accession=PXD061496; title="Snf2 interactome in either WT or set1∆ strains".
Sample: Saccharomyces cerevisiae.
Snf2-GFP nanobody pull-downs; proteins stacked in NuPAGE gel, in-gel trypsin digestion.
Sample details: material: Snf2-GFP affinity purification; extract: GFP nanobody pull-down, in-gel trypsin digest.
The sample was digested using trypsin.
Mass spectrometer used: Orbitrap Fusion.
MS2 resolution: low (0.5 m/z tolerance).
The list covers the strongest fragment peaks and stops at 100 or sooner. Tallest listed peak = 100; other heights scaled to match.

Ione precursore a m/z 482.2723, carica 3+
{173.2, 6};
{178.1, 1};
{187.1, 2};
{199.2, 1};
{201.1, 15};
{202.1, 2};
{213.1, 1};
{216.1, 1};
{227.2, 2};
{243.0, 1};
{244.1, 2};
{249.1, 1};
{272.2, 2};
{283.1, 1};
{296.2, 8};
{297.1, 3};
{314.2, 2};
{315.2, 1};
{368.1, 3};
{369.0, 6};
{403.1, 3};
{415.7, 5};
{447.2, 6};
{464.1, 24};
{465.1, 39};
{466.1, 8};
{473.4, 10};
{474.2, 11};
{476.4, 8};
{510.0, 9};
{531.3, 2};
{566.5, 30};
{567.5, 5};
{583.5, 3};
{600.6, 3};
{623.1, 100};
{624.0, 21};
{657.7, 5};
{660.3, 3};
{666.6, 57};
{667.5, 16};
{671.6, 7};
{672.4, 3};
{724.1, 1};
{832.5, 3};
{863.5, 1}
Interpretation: ISLLRPSFQNNR
How sure: very strong, 99%
Mods: none
Chemical formula: C63H105N21O18
Precursor error: +0.3 ppm
Intensity explained: 56%
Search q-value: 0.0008
Protein match: SWI/SNF global transcription activator complex subunit SWP82 (SWP82, P43554)
Location: 237-248
Protein's organism: Saccharomyces cerevisiae
Measured neutral mass: 1443.795 Da
Peak labels: 623.1 = y10++; 666.6 = y11++; 566.5 = y9++; 201.1 = b2+; 510.0 = y8++; 476.4 = p-H2O+++; 296.2 = b3-H2O+; 173.2 = a2+; 415.7 = y10+++; 403.1 = y3+; 660.3 = y5-H2O+; 583.5 = b5+